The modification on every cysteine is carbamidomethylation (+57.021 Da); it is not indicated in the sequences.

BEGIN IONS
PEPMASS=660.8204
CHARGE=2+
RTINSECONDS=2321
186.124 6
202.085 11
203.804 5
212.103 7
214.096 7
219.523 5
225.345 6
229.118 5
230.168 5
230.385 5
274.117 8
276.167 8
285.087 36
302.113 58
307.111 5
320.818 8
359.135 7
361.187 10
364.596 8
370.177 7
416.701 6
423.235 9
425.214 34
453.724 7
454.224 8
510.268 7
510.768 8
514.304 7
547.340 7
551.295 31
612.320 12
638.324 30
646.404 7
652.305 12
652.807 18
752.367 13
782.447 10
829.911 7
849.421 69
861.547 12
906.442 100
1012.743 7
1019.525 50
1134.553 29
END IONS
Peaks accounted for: 276.17 is y2 +TR; 423.24 is y3 +F; 551.30 is y5 +GA; 638.32 is y6 +S; 752.37 is y7 +N; 849.42 is y8 +P; 425.21 is y8 2+; 906.44 is y9 +G; 453.72 is y9 2+; 1019.53 is y10 +L; 510.27 is y10 2+; 1134.55 is y11 +D; 302.11 is b2 +WD; 416.70 is y8-NH3 2+; 274.12 is a2; 652.31 is precursor-NH3 2+; 212.10 is int(PN); 229.12 is int(DL); 454.22 is y9 2+ 13C; 510.77 is y10 2+ 13C; 652.81 is precursor-NH3 2+ 13C
Likeliest peptide: WDLGPNSGAFTR
Estimated probability: 0.99
Other possibilities: -
Modified residues: none | Precursor mass error: +0.3 ppm | Share of listed intensity explained: 72% | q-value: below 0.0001 | Precursor neutral mass: 1319.626 Da | Order taken from the database: G8-A9, T11-R12

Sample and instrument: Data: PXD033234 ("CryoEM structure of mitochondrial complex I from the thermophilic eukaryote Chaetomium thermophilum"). The origin of the sample is Thermochaetoides thermophila. Recorded for this sample: material: purified mitochondrial complex I. Digestion of the proteins employed trypsin. Instrument: Orbitrap Fusion Lumos, HCD.